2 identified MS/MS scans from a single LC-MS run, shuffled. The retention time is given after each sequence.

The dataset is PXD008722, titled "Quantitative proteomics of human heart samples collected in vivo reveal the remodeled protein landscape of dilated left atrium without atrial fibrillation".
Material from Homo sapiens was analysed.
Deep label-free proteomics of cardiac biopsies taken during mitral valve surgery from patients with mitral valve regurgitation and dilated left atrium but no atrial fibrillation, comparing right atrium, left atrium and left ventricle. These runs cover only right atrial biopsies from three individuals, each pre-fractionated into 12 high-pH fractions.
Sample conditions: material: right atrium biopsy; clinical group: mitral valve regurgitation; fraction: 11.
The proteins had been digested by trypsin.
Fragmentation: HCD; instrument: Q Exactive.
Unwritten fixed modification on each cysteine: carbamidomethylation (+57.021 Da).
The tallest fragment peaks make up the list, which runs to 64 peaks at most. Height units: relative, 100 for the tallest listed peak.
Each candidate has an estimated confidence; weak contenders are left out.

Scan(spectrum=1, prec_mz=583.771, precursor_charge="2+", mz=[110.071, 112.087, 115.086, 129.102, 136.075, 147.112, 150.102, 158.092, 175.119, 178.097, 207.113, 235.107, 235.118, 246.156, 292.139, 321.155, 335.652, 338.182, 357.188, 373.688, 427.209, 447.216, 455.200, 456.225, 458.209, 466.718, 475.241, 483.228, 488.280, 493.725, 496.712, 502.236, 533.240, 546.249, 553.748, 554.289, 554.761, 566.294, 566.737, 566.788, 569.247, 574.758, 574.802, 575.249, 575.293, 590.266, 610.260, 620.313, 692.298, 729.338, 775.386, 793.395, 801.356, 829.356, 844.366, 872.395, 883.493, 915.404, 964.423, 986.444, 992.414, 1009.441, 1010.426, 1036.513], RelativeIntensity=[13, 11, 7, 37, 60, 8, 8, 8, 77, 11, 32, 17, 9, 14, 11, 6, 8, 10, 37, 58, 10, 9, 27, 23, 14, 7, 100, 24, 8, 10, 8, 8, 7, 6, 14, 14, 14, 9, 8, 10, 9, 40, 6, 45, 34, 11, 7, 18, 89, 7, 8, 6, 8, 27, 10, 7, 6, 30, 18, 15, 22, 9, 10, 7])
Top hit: YAADRN(+0.98)HYR
Confidence in the match: secure
Ion assignments: 475.241 -> y3+; 692.298 -> b6+; 175.119 -> y1+; 136.075 -> immonium Y; 373.688 -> y5++; 575.249 -> p-NH3++; 574.758 -> p-H2O++; 207.113 -> a2+; 915.404 -> y7-NH3+; 829.356 -> b7+; 992.414 -> b8+; 964.423 -> a8+; 235.107 -> b2+; 986.444 -> y8-NH3+; 458.209 -> y3-NH3+; 110.071 -> immonium H; 112.087 -> immonium R-NH3; 590.266 -> y4+; 844.366 -> y6-NH3+; 493.725 -> y8-NH3++; 338.182 -> y2+; 158.092 -> y1-NH3+; 496.712 -> b8++; 801.356 -> a7+; 502.236 -> y8++; 729.338 -> y5-NH3+; 466.718 -> y7++; 321.155 -> y2-NH3+
RT (min): 8.0

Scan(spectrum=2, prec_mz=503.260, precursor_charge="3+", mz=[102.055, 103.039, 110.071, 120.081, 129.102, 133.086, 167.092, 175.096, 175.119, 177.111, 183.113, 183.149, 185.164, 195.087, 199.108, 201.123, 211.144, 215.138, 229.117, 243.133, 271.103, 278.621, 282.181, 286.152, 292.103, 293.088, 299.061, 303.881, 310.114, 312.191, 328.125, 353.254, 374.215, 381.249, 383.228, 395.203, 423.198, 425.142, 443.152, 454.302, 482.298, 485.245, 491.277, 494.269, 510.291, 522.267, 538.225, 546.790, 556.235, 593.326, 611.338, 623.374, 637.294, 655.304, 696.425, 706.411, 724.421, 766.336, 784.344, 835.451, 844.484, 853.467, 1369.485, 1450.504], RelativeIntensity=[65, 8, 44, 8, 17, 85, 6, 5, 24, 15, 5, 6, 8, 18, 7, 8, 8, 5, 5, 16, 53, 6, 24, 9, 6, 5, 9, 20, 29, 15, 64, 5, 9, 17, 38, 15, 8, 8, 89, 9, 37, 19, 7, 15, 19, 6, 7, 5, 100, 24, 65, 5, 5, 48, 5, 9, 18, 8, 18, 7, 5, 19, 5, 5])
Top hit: TPLAVELEVLDGHD
Confidence in the match: secure
Ion assignments: 556.235 -> y5+; 443.152 -> y4+; 611.338 -> b6+; 102.055 -> immonium E; 328.125 -> y3+; 271.103 -> y2+; 655.304 -> y6+; 110.071 -> immonium H; 383.228 -> b4+; 482.298 -> b5+; 310.114 -> y3-H2O+; 282.181 -> internal-PLA; 593.326 -> b6-H2O+; 510.291 -> internal-PLAVE; 853.467 -> b8+; 195.087 -> internal-GH; 724.421 -> b7+; 784.344 -> y7+; 381.249 -> internal-PLAV; 243.133 -> internal-EL; 312.191 -> b3+; 706.411 -> b7-H2O+; 454.302 -> a5+; 201.123 -> internal-VE-CO; 766.336 -> y7-H2O+; 423.198 -> internal-LDGH; 211.144 -> internal-PL; 425.142 -> y4-H2O+; 199.108 -> b2+; 835.451 -> b8-H2O+; 538.225 -> y5-H2O+; 183.149 -> internal-PL-CO; 278.621 -> y5++; 167.092 -> internal-GH-CO; 623.374 -> internal-PLAVEL; 696.425 -> a7+; 215.138 -> internal-EL-CO; 229.117 -> internal-VE; 637.294 -> y6-H2O+
RT (min): 54.5